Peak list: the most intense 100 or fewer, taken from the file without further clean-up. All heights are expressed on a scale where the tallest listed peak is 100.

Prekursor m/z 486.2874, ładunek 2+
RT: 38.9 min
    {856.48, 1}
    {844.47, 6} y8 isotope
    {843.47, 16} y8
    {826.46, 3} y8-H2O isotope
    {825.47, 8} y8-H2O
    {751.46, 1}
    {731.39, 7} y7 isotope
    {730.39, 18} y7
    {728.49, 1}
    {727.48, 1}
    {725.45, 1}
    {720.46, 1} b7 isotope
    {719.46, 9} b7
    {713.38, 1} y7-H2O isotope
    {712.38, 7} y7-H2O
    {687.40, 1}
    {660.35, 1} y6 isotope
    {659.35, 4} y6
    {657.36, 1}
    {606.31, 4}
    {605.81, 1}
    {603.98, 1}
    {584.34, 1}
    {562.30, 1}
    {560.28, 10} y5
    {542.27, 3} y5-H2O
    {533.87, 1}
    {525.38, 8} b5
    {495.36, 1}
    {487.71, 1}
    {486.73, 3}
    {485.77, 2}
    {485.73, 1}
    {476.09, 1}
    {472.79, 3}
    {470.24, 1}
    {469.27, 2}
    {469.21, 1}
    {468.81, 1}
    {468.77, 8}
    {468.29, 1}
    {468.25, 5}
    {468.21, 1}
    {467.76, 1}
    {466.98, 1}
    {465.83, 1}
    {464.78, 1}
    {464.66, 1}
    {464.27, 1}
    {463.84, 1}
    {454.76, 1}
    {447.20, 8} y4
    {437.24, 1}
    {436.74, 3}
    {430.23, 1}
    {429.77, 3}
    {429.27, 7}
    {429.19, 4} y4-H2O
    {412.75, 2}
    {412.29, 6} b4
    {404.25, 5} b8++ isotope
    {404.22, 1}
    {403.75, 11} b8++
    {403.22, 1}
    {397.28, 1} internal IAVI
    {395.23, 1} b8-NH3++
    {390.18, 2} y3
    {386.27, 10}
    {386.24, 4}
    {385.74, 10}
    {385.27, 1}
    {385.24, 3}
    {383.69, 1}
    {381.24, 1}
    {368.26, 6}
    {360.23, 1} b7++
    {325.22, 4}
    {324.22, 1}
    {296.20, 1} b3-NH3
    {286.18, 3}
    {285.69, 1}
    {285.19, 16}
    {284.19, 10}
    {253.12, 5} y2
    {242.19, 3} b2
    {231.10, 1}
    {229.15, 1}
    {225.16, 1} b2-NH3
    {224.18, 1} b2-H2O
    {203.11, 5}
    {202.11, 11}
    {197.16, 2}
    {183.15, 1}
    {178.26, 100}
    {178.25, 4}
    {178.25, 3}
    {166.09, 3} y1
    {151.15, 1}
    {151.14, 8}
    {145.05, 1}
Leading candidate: KIAVIGHSF
Match probability: 0.99
Lower-ranked matches: none
Backbone bonds with an ion: 8 of 8

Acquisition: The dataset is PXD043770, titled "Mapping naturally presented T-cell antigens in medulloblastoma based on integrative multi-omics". Sampled organism(s): Homo sapiens. Was there a digestion step? No, the peptides were measured without protease treatment. The fragmentation method was CID, and the measurements were made on Orbitrap Fusion Lumos.